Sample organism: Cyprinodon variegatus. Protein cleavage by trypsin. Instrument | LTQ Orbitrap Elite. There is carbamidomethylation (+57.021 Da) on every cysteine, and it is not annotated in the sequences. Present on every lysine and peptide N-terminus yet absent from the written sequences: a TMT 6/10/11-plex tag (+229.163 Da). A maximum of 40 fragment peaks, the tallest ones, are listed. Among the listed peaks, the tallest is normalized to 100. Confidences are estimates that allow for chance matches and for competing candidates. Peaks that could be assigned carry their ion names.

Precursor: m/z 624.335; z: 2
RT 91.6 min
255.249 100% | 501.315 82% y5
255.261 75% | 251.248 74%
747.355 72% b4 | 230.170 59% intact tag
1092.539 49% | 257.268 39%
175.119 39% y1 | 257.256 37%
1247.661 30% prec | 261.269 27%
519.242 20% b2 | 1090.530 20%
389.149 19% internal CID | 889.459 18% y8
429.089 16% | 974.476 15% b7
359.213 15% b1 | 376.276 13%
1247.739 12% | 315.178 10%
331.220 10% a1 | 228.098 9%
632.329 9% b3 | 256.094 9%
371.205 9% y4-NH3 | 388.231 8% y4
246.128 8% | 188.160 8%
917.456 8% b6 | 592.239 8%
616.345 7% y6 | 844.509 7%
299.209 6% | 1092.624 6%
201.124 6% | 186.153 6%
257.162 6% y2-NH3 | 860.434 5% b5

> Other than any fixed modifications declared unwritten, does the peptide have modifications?
Nope.

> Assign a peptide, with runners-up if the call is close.
ECIDIGGVR
P(correct): 99%

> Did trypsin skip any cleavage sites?
No, none.

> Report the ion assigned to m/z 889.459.
At m/z 889.459 the ion is y8, which denotes the last 8 residues (CIDIGGVR), charge 1+.

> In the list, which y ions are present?
y1, y4, y5, y6 and y8.

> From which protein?
Lectin, mannose-binding 2 (A0A3Q2GC96), residues 215 to 223.